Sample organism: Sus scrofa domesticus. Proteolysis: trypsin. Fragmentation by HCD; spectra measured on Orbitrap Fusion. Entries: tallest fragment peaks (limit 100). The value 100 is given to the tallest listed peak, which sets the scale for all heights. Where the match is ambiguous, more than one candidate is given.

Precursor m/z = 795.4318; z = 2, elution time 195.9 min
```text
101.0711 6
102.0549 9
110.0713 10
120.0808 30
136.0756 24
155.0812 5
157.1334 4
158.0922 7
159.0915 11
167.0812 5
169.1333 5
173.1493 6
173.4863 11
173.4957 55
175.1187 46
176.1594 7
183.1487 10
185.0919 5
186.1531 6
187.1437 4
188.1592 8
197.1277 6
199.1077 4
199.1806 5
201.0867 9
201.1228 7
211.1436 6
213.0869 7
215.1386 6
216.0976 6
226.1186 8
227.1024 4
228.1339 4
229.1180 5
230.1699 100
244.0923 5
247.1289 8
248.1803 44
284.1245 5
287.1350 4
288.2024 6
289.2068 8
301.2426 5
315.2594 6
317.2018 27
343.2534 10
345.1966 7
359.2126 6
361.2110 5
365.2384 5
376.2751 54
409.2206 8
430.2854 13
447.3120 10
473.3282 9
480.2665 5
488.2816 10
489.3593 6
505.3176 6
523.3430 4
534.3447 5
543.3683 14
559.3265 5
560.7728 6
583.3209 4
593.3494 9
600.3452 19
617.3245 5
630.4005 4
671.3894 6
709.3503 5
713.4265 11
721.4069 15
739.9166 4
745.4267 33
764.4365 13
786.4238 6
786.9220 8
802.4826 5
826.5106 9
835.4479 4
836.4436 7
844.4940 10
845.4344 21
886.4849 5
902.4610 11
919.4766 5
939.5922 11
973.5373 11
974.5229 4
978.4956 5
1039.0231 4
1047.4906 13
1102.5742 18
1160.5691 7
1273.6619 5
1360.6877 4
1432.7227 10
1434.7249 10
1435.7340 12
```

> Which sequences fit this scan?
1. (+229.16)-SLLSDVEELAER | 99%

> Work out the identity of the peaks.
y1+	175.1187
y4+	488.2816
y5+	617.3245
y7+	845.4344
y9+	1047.4906
y10+	1160.5691
y11+	1273.6619
b1+	317.2018
b2+	430.2854
b3+	543.3683
b4+	630.4005
b5+	745.4267
b6+	844.4940
b7+	973.5373
b8+	1102.5742
y1-NH3+	158.0922
y2-NH3+	287.1350
a1+	289.2068
p-H2O++	786.4238
p-NH3++	786.9220
imm(E)	102.0549
intact tag	230.1699

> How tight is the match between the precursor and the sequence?
Since the calculated m/z is 795.4328, the error works out to -1.3 ppm.